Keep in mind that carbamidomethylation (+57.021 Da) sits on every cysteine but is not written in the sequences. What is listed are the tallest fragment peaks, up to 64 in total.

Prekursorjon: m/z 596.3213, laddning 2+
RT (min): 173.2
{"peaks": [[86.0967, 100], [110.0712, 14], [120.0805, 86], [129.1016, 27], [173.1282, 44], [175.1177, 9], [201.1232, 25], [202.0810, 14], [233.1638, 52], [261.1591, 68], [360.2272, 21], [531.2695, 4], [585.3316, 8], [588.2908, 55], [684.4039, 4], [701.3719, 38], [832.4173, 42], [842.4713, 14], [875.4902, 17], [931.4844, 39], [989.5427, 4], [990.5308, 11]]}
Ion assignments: 86.10 Imm-L/I, 120.08 Imm-F, 175.12 y1, 233.16 a2, 261.16 b2, 360.23 b3, 531.27 y4, 588.29 y5, 701.37 y6, 832.42 y7, 931.48 y8
Best candidate: LFVMLGPQMR
Est. probability: 99%
Formula: C54H90N14O12S2 | Error: -2.0 ppm | Bonds covered: 6 of 9 | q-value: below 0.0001 | Stretches of unproven order: L1-F2, P7-M9

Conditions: Organism: Pseudomonas putida KT2440. Cleaved with trypsin. Source instrument: LTQ Orbitrap XL.